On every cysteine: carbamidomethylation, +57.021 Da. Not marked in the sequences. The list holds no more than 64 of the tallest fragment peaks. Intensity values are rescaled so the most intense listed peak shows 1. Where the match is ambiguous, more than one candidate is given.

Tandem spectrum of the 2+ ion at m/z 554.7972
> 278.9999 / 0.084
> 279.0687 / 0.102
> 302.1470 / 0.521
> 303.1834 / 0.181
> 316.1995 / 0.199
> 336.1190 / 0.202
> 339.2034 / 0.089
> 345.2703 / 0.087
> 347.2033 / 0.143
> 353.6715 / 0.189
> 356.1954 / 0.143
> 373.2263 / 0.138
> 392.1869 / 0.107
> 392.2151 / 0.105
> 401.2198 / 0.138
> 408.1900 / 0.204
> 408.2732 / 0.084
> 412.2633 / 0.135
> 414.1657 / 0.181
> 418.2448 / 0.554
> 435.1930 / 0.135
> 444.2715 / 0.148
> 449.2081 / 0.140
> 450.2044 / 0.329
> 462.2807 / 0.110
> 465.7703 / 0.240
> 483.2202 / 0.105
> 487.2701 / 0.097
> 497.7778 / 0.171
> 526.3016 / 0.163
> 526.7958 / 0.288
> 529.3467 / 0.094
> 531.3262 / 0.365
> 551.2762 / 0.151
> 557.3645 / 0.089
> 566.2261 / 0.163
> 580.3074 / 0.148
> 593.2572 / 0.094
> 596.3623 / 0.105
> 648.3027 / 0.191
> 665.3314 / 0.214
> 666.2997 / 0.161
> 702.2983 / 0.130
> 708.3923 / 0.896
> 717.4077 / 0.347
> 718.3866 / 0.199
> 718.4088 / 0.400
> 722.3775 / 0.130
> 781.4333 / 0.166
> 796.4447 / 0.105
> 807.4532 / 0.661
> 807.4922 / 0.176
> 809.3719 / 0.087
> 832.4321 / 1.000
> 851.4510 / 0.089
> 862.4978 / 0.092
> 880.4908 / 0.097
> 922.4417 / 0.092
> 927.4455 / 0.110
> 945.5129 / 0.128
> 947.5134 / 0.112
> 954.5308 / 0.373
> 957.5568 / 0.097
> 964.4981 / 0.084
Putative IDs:
1. YIDWLAATR (99%)
Monoisotopic mass: 1107.5713 Da | Explained intensity: 22% | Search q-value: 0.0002 | Protein match: Glutathione S-transferase family protein (BruAb2_0984, Q576S1) | Residues: 151-159 | Protein's organism: Brucella abortus | Measured neutral mass: 1107.580 Da | Order not shown by the fragments: A7-R9
Fragment matches:
> 278.9999 / 0.084 [n/a]
> 279.0687 / 0.102 [n/a]
> 302.1470 / 0.521 [n/a]
> 303.1834 / 0.181 [n/a]
> 316.1995 / 0.199 [n/a]
> 336.1190 / 0.202 [n/a]
> 339.2034 / 0.089 [n/a]
> 345.2703 / 0.087 [n/a]
> 347.2033 / 0.143 [y3]
> 353.6715 / 0.189 [n/a]
> 356.1954 / 0.143 [n/a]
> 373.2263 / 0.138 [n/a]
> 392.1869 / 0.107 [b3]
> 392.2151 / 0.105 [n/a]
> 401.2198 / 0.138 [y4-NH3]
> 408.1900 / 0.204 [n/a]
> 408.2732 / 0.084 [n/a]
> 412.2633 / 0.135 [n/a]
> 414.1657 / 0.181 [n/a]
> 418.2448 / 0.554 [y4]
> 435.1930 / 0.135 [n/a]
> 444.2715 / 0.148 [n/a]
> 449.2081 / 0.140 [n/a]
> 450.2044 / 0.329 [n/a]
> 462.2807 / 0.110 [n/a]
> 465.7703 / 0.240 [n/a]
> 483.2202 / 0.105 [n/a]
> 487.2701 / 0.097 [n/a]
> 497.7778 / 0.171 [n/a]
> 526.3016 / 0.163 [n/a]
> 526.7958 / 0.288 [n/a]
> 529.3467 / 0.094 [n/a]
> 531.3262 / 0.365 [y5]
> 551.2762 / 0.151 [n/a]
> 557.3645 / 0.089 [n/a]
> 566.2261 / 0.163 [n/a]
> 580.3074 / 0.148 [n/a]
> 593.2572 / 0.094 [n/a]
> 596.3623 / 0.105 [n/a]
> 648.3027 / 0.191 [n/a]
> 665.3314 / 0.214 [n/a]
> 666.2997 / 0.161 [n/a]
> 702.2983 / 0.130 [n/a]
> 708.3923 / 0.896 [n/a]
> 717.4077 / 0.347 [y6]
> 718.3866 / 0.199 [n/a]
> 718.4088 / 0.400 [n/a]
> 722.3775 / 0.130 [n/a]
> 781.4333 / 0.166 [n/a]
> 796.4447 / 0.105 [n/a]
> 807.4532 / 0.661 [n/a]
> 807.4922 / 0.176 [n/a]
> 809.3719 / 0.087 [n/a]
> 832.4321 / 1.000 [y7]
> 851.4510 / 0.089 [n/a]
> 862.4978 / 0.092 [n/a]
> 880.4908 / 0.097 [n/a]
> 922.4417 / 0.092 [n/a]
> 927.4455 / 0.110 [n/a]
> 945.5129 / 0.128 [y8]
> 947.5134 / 0.112 [n/a]
> 954.5308 / 0.373 [n/a]
> 957.5568 / 0.097 [n/a]
> 964.4981 / 0.084 [n/a]

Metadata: The sample under study is from Brucella abortus. Sample details: material: cell lysate; extract: Strep-tag affinity pull-down of MpcA (MagStrep XT beads). The enzyme used for digestion was trypsin. Mass spectrometer used: timsTOF Pro.